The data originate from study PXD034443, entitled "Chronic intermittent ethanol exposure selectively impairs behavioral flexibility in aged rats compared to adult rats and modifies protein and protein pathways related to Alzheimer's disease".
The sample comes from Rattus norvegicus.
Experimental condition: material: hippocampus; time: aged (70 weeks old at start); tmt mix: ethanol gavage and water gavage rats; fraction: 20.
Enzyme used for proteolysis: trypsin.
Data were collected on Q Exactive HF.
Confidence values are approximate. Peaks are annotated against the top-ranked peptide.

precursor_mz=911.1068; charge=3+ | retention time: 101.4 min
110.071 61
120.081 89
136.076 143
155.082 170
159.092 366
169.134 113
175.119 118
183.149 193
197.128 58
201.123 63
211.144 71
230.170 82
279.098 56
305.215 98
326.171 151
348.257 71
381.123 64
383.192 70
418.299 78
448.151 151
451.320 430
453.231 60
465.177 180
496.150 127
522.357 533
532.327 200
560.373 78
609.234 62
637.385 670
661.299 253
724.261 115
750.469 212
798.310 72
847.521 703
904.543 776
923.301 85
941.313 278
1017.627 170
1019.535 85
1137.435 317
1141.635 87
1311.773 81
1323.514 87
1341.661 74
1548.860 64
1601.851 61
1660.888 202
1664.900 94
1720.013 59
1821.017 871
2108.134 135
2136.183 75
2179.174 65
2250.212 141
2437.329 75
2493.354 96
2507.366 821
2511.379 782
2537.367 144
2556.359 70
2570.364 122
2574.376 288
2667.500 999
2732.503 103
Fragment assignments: 451.320 = y1, 522.357 = y2, 637.385 = y3, 750.469 = y4, 847.521 = y5, 904.543 = y6, 1017.627 = y7, 381.123 = b3, 496.150 = b4, 609.234 = b5, 724.261 = b6, 941.313 = b8, 1137.435 = b10, 1323.514 = b11, 923.301 = b8-H2O, 326.171 = int. PLD, 383.192 = int. GPLD, 465.177 = int. WYD, 661.299 = int. PVWYD, 136.076 = immonium Y, 159.092 = immonium W, 305.215 = intact tag
Candidate sequences:
- C[Carbamidomethyl]GYDLDGC[Carbamidomethyl]PVWYDIIGPLDAK[TMTpro] (secure, 99%)
Calculated mass: 2730.2994 Da
Error: -0.3 ppm
Bond coverage: 14 of 20
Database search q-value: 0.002
Precursor neutral mass: 2730.299 Da